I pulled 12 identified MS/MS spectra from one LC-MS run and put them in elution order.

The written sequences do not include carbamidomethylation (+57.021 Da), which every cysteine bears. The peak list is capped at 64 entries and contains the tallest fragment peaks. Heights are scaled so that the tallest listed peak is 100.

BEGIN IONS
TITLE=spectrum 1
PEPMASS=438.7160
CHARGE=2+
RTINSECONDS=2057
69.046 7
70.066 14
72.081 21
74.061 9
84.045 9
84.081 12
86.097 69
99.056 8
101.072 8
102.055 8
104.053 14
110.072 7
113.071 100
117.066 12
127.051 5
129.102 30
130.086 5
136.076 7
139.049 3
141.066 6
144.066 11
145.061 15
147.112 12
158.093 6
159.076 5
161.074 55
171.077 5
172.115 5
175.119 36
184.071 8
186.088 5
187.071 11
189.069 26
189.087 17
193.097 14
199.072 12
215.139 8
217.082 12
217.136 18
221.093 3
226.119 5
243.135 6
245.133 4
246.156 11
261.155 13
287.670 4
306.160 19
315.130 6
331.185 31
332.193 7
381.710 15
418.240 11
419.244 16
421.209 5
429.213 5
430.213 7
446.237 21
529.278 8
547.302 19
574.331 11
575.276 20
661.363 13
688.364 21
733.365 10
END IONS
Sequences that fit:
1) GMLENANK	0.99
Error: +0.4 ppm | Order not shown by the fragments: G1-M2
Marked peaks: y1 (147.112); y2 (261.155); y3 (332.193); y4 (446.237); y5 (575.276); y6 (688.364); b2 (189.069); y1-H2O (129.102); y1-NH3 (130.086); y4-NH3 (429.213); a2 (161.074); internal-ENA (315.130); E-H2O immonium (84.045); K-NH3 immonium (84.081); L/I immonium (86.097); E immonium (102.055); M immonium (104.053)

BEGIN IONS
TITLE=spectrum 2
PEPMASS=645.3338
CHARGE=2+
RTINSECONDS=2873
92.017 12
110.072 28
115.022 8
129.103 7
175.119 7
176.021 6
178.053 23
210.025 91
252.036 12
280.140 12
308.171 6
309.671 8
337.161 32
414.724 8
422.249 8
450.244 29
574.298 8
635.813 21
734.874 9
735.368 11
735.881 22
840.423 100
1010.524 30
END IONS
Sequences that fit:
1) AAHGLPPVDEQR	0.90
Error: +0.5 ppm | Order not shown by the fragments: P6-Q11
Marked peaks: y1 (175.119); y7 (840.423); y9 (1010.524); y10++ (574.298); b3 (280.140); b4 (337.161); b5 (450.244); a5 (422.249); internal-HGL (308.171); H immonium (110.072)

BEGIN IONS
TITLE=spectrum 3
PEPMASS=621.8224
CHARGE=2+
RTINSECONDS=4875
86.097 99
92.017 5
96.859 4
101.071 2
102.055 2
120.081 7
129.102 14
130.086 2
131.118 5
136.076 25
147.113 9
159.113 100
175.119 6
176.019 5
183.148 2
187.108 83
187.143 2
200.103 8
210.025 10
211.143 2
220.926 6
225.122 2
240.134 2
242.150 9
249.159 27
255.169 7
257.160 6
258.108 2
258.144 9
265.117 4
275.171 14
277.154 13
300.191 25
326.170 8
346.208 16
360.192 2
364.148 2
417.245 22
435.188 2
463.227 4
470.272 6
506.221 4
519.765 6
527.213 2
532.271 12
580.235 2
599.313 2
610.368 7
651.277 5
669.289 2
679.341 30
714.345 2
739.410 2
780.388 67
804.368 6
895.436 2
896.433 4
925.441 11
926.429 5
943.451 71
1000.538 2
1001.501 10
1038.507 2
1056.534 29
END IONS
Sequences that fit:
1) SVIYTFDAAQK	0.99
Error: +0.8 ppm | Order not shown by the fragments: S1-V2
Marked peaks: y1 (147.113); y2 (275.171); y3 (346.208); y4 (417.245); y5 (532.271); y6 (679.341); y7 (780.388); y8 (943.451); y9 (1056.534); b2 (187.108); b3 (300.191); y1-H2O (129.102); y1-NH3 (130.086); y2-H2O (257.160); y2-NH3 (258.144); y8-H2O (925.441); y8-NH3 (926.429); y8-H2O++ (463.227); y9-H2O++ (519.765); a2 (159.113); internal-AQ (200.103); internal-IY-CO (249.159); internal-DAA (258.108); internal-YT (265.117); internal-IY (277.154); internal-TFD (364.148); internal-TFDA (435.188); internal-YTFD (527.213); L/I immonium (86.097); Q immonium (101.071); F immonium (120.081); Y immonium (136.076)

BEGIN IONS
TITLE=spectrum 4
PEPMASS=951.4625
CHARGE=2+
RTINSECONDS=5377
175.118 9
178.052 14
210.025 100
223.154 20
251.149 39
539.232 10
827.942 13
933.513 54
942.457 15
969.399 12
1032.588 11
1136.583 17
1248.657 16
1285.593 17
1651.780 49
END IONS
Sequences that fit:
1) HLCQDSEVPVQSFVTR	0.90
Error: +0.2 ppm | Order not shown by the fragments: H1-L2, C3-Q4, S6-E7, P9-T15
Marked peaks: y1 (175.118); y8 (933.513); y9 (1032.588); y11 (1248.657); y14 (1651.780); b2 (251.149); b4 (539.232); b8 (969.399); a2 (223.154); precursor-H2O++ (942.457)

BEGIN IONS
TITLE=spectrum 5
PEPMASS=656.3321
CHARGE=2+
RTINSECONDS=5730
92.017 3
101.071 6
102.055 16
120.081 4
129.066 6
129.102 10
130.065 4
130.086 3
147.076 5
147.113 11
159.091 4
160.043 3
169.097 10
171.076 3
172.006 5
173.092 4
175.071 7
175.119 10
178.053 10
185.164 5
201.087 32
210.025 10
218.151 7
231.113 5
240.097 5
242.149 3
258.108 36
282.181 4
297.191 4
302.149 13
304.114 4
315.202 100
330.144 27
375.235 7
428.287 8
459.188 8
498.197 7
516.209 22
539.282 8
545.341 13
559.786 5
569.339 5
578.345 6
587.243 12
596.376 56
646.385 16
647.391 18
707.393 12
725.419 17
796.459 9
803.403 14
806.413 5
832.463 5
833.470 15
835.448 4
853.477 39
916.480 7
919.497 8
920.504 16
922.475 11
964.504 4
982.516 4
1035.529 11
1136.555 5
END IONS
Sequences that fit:
1) [-17.0265]-QFAEGAEPALPAK	0.99
Error: -0.8 ppm | Order not shown by the fragments: Q1-A3, P8-A9
Marked peaks: y1 (147.113); y2 (218.151); y3 (315.202); y4 (428.287); y6 (596.376); y7 (725.419); y8 (796.459); y9 (853.477); y10 (982.516); b3 (330.144); b4 (459.188); b5 (516.209); b6 (587.243); y1-H2O (129.102); y1-NH3 (130.086); y3-H2O (297.191); y10-H2O (964.504); b5-H2O (498.197); a2 (231.113); a3 (302.149); internal-GA (129.066); internal-PA (169.097); internal-AE-CO (173.092); internal-AE (201.087); internal-AEG-H2O (240.097); internal-AEG (258.108); internal-PAL (282.181); Q immonium (101.071); E immonium (102.055); F immonium (120.081)
Another precursor seems to contribute: SSTDSWTGLSLR [z=2] - b2 (175.071); y1 (175.119); y3 (375.235); y5 (545.341); y6 (646.385); y7 (832.463); y8 (919.497)

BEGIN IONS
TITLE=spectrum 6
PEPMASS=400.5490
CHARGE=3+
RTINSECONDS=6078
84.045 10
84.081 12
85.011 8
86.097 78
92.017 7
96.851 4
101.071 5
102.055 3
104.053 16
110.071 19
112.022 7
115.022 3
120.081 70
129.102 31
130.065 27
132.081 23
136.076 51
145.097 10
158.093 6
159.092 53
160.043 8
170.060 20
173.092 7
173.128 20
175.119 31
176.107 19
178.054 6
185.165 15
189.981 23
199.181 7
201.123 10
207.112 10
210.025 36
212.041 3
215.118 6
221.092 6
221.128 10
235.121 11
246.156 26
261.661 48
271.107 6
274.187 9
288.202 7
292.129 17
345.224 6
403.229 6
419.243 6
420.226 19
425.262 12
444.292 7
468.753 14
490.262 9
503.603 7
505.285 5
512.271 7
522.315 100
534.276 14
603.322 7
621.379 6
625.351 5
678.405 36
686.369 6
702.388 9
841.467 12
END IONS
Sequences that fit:
1) WTAYGVPHIR	0.99
Error: +0.4 ppm | Order not shown by the fragments: W1-A3
Marked peaks: y1 (175.119); y2 (288.202); y3 (425.262); y4 (522.315); y4++ (261.661); y5 (621.379); y6 (678.405); y7 (841.467); y1-NH3 (158.093); y4-NH3 (505.285); internal-TA-CO (145.097); internal-TA (173.092); internal-YG (221.092); internal-PH (235.121); internal-AYG (292.129); L/I immonium (86.097); H immonium (110.071); Y immonium (136.076); W immonium (159.092)

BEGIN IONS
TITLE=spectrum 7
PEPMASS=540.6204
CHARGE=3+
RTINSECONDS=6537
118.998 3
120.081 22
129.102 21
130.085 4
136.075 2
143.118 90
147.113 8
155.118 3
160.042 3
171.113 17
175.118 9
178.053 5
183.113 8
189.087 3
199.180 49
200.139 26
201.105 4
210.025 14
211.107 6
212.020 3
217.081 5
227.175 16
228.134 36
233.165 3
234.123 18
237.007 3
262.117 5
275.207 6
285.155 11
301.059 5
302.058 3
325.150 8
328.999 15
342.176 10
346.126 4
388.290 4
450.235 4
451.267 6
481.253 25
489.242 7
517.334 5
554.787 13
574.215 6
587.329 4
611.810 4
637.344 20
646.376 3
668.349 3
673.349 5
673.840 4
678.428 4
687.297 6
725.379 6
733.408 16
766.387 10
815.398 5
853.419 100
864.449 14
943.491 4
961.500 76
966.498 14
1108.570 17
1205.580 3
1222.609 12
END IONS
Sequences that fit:
1) GLNLNFPMSEELKK	0.99
Error: +0.3 ppm | Order not shown by the fragments: G1-L2
Marked peaks: y1 (147.113); y2 (275.207); y3 (388.290); y4 (517.334); y5 (646.376); y6 (733.408); y7 (864.449); y8 (961.500); y8++ (481.253); y9 (1108.570); y9++ (554.787); y10 (1222.609); y10++ (611.810); y11++ (668.349); y12++ (725.379); b2 (171.113); b3 (285.155); y1-H2O (129.102); y1-NH3 (130.085); y8-H2O (943.491); y10-NH3 (1205.580); a2 (143.118); internal-SE-CO (189.087); internal-LN-CO (200.139); internal-SE (217.081); internal-LN (228.134); internal-NF-CO (234.123); internal-NF (262.117); internal-NLN (342.176); internal-SEE (346.126); internal-NLNF (489.242); internal-PMSEE (574.215); internal-PMSEEL (687.297); F immonium (120.081)

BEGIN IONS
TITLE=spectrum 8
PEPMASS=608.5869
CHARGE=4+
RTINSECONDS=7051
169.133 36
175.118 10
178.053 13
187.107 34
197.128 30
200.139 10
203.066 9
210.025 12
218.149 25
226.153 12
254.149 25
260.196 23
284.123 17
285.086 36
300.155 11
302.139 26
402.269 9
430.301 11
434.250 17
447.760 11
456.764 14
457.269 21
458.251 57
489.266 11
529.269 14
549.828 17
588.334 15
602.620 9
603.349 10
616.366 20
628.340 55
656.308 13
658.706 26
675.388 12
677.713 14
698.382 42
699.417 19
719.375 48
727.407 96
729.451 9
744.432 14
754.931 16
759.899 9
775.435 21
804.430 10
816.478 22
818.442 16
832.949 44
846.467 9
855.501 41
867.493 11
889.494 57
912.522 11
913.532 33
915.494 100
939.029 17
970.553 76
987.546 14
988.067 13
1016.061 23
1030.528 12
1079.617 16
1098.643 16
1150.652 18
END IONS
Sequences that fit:
1) VSDVGPVIDAEAKAGLEQHIAALK	0.99
Error: +2.7 ppm | Order not shown by the fragments: V1-S2, A10-E11, A12-K13, G15-I20, L23-K24
Marked peaks: y2 (260.196); y4 (402.269); y10 (1079.617); y11 (1150.652); y13++ (675.388); y15++ (775.435); y16++ (832.949); y17++ (889.494); y18++ (939.029); y19++ (987.546); y19+++ (658.706); y20++ (1016.061); y20+++ (677.713); b2 (187.107); b3 (302.139); b3-H2O (284.123); internal-VGP (254.149); internal-IDA (300.155)
Another precursor seems to contribute: RIDGSVVKGPSLADLVAK [z=3] - y2 (218.149); y4 (430.301); b5 (529.269); y6 (616.366); b6 (628.340); b7 (727.407); y7 (729.451); y8 (816.478); b8 (855.501); b9 (912.522); y9 (913.532); y10 (970.553); y11 (1098.643)

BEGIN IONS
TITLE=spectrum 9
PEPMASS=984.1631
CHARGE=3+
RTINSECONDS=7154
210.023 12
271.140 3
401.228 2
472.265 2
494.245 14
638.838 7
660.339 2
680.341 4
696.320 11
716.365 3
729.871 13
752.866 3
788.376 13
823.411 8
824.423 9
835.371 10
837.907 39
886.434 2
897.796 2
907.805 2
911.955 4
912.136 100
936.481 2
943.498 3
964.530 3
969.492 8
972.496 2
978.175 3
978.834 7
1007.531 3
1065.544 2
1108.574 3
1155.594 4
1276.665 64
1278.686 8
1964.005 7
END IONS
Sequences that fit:
1) TDTRIERDSMGELAVPATALYGAQTQR	0.90
Error: +2.0 ppm | Order not shown by the fragments: T1-D2, T3-E6, R7-D8, S9-E12, G22-R27
Marked peaks: y6 (660.339); y7 (823.411); y8 (936.481); y9 (1007.531); y10 (1108.574); y12 (1276.665); y12++ (638.838); y19 (1964.005); y25+++ (912.136); b6 (716.365); b8++ (494.245); b12++ (696.320); b13++ (752.866); b14++ (788.376); b15++ (837.907); b16++ (886.434); b18++ (972.496); b8-H2O (969.492); precursor-H2O+++ (978.175)

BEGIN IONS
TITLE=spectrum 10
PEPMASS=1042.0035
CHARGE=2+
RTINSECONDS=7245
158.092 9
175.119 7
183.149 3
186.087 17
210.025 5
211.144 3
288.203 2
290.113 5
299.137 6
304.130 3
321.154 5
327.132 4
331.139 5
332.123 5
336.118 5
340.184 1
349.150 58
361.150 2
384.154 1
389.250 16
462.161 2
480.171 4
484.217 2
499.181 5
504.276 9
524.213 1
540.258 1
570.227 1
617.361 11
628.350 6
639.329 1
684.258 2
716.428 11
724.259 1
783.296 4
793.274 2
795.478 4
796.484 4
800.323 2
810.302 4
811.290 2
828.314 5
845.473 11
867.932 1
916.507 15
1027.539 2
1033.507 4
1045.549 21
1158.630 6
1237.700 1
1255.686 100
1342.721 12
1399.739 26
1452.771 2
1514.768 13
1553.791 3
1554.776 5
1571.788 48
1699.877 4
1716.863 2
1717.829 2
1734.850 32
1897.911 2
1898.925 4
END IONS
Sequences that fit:
1) NAYYGDGSPIEAEVLDTIR	0.99
Error: +0.9 ppm | Order not shown by the fragments: N1-A2
Marked peaks: y1 (175.119); y2 (288.203); y3 (389.250); y4 (504.276); y5 (617.361); y6 (716.428); y7 (845.473); y8 (916.507); y9 (1045.549); y10 (1158.630); y11 (1255.686); y11++ (628.350); y12 (1342.721); y13 (1399.739); y14 (1514.768); y15 (1571.788); y16 (1734.850); y16++ (867.932); y17 (1897.911); b2 (186.087); b3 (349.150); b6 (684.258); b8 (828.314); y9-H2O (1027.539); y15-H2O (1553.791); y16-NH3 (1717.829); b3-H2O (331.139); b3-NH3 (332.123); b7-NH3 (724.259); b8-H2O (810.302); b8-NH3 (811.290); a2 (158.092); a3 (321.154); a8 (800.323); internal-PI-CO (183.149); internal-PI (211.144); internal-YY-CO (299.137); internal-YY (327.132); internal-YGD (336.118); internal-PIE (340.184); internal-YYG (384.154); internal-YYGD (499.181); internal-PIEAEV (639.329); y17 isotope (1898.925)

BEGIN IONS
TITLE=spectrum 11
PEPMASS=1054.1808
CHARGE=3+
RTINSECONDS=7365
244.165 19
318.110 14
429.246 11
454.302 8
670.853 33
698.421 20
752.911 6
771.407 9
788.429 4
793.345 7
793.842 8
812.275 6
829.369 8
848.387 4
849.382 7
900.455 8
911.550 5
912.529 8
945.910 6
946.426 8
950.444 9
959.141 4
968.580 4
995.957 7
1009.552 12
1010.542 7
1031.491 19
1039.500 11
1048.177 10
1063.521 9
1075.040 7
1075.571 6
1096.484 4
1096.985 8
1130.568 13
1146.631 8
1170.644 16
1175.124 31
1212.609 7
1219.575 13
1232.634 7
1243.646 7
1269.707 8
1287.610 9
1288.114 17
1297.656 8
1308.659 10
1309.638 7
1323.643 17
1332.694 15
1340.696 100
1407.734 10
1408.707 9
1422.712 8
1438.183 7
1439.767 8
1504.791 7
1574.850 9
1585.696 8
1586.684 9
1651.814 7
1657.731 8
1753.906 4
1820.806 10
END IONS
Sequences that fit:
1) GMEYSEDPEQIKQWVPLVMEGREPGQK	0.90
Error: +6.3 ppm | Order not shown by the fragments: G1-E3, Y4-E6, P8-K12, Q13-W14, G21-E23, P24-K27
Marked peaks: y4 (429.246); y7 (771.407); y8 (900.455); y9 (1031.491); y10 (1130.568); y11 (1243.646); y12 (1340.696); y12++ (670.853); y13 (1439.767); y15 (1753.906); y20++ (1175.124); y21++ (1232.634); b3 (318.110); b7 (812.275); b15 (1820.806); precursor-H2O+++ (1048.177)

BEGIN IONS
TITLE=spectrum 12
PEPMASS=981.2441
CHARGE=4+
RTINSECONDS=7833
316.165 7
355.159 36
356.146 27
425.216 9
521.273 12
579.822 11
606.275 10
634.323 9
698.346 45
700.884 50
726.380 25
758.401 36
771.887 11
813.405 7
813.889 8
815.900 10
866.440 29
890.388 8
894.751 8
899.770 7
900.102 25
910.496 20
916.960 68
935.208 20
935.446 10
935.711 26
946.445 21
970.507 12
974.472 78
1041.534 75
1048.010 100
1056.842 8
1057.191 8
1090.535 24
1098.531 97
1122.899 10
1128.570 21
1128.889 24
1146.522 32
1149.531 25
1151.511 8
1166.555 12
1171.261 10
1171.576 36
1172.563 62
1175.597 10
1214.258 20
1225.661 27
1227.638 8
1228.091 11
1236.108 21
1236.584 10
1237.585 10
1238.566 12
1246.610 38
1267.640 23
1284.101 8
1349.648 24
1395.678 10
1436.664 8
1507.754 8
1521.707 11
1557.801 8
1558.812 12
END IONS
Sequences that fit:
1) LAPEELTRPFAPEQFTFDTTDDLEPFRGVLGQER	0.90
Error: +6.4 ppm | Order not shown by the fragments: L1-A2, E5-L6, P9-A11, P12-E13, Q14-F15, L23-E24, P25-R27, G28-R34
Marked peaks: y7 (758.401); y10++ (579.822); y12++ (700.884); y14++ (815.900); y15++ (866.440); y16++ (916.960); y17++ (974.472); y18++ (1048.010); y19++ (1098.531); y21++ (1236.108); y23+++ (899.770); y27+++ (1056.842); y28+++ (1090.535); y30+++ (1171.261); y31+++ (1214.258); y32+++ (1246.610); y32++++ (935.208); b8 (910.496); b11 (1225.661); b13++ (726.380); internal-PFA (316.165); internal-PEQ (355.159); internal-PEE (356.146)

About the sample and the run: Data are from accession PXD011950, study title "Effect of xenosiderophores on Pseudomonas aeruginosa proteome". The sample under study is from Pseudomonas aeruginosa PAO1. Sample details: strain: PAO1; material: cell lysate; medium: iron-starvation medium. enzyme=trypsin. The instrument used was Q Exactive.